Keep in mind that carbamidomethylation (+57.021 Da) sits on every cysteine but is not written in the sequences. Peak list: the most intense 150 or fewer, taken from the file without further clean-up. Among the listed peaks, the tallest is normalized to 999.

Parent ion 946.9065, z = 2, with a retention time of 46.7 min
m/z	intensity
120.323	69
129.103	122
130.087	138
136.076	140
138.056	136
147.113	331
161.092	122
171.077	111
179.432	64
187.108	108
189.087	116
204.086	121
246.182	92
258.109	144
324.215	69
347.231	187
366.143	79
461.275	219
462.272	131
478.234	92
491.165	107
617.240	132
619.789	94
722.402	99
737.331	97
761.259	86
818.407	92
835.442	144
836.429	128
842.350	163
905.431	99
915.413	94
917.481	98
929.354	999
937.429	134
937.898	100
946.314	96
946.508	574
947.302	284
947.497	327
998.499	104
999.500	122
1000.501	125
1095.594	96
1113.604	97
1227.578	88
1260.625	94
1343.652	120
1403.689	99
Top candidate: STSGSMDDLYN(deam)M(ox)INTVK
Posterior probability: 45%
Other candidates: STSGSMDDLYNM(ox)INTVK isolated at M+1, 5%; other, 50%
Observed mass: 1891.798 Da
Explained peaks, assuming the first:
129.10 → y1-H2O
130.09 → y1-NH3
136.08 → imm Y
147.11 → y1
161.09 → a2
171.08 → b2-H2O
189.09 → b2
246.18 → y2
258.11 → b3-H2O
347.23 → y3
461.28 → y4
737.33 → y12 2+
818.41 → y7-H2O
836.43 → y7
999.50 → y8
1000.50 → y8 isotope

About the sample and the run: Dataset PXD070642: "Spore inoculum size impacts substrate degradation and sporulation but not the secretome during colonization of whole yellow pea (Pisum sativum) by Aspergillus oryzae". Species in the dataset: Lathyrus oleraceus and Aspergillus oryzae RIB40. The sample: material: aqueous extract of colonized pea; time: 7 days; medium: whole yellow pea (solid-state fermentation). Digestion was done with trypsin. The mass spectrometer was Orbitrap Exploris 480.